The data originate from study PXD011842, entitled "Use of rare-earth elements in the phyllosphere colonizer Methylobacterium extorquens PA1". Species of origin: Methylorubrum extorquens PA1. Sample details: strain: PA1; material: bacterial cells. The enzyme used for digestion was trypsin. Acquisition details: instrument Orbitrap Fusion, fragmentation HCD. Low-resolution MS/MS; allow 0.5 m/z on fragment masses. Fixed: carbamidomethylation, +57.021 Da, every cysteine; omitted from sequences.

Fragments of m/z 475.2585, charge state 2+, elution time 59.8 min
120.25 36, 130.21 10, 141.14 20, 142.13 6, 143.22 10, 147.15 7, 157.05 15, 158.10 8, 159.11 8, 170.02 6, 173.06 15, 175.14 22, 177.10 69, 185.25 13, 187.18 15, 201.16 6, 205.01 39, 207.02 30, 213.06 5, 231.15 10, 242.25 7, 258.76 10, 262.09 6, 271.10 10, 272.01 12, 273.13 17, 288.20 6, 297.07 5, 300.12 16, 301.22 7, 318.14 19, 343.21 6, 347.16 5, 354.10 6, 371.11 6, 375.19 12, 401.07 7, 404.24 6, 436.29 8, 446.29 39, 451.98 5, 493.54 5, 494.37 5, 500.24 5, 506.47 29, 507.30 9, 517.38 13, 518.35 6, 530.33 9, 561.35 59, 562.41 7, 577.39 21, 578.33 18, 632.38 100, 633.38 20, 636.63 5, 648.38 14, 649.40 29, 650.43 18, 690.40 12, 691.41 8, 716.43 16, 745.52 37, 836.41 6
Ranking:
  GFLADALSR 0.99
Modifications: none | Elemental formula: C42H68N12O13 | Precursor error: -0.5 ppm | Bonds covered: 7 of 8 | Neutral mass: 948.502 Da | Residues whose order the peaks leave open: G1-F2
Marked peaks: 120.25 Imm-F | 157.05 y1-H2O | 175.14 y1 | 177.10 a2 | 187.18 b2-H2O | 205.01 b2 | 262.09 y2 | 300.12 b3-H2O | 318.14 b3 | 375.19 y3 | 446.29 y4 | 561.35 y5 | 562.41 y5 M+1 | 632.38 y6 | 633.38 y6 M+1 | 745.52 y7